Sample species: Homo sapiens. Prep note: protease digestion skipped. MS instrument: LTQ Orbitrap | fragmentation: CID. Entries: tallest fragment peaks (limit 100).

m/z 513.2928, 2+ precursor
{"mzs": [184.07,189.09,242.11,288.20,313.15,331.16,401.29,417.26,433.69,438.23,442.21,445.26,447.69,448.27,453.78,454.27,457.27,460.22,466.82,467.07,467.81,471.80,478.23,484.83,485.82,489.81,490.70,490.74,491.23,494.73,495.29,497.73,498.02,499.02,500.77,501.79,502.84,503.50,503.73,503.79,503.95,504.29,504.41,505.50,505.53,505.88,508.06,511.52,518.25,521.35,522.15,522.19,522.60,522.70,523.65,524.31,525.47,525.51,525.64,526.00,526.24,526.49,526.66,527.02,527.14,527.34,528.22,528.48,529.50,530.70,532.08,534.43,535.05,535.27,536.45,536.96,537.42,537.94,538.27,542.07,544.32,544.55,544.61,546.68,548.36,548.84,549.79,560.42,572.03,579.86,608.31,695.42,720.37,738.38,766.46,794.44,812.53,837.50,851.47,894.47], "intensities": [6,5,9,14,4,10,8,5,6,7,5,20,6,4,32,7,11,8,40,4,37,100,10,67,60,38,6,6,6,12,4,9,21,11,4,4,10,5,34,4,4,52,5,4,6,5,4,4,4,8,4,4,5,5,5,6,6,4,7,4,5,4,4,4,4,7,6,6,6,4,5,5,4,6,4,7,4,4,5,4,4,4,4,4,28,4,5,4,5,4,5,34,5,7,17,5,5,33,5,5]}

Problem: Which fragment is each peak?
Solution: 288.20 y2, 401.29 y3, 548.36 y4, 695.42 y5, 766.46 y6, 837.50 y7, 189.09 b2, 331.16 b4, 478.23 b5, 738.38 b7, 851.47 b8, 242.11 b3-H2O, 313.15 b4-H2O, 460.22 b5-H2O, 720.37 b7-H2O, 504.29 prec-H2O 2+

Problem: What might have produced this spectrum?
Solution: STAAFFLLR - very high

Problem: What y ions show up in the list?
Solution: y2, y3, y4, y5, y6 and y7.

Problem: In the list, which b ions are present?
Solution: b2, b4, b5, b7 and b8.

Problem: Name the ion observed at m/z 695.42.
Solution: The ion at m/z 695.42 is y5, corresponding to the last 5 residues (FFLLR), charge 1+.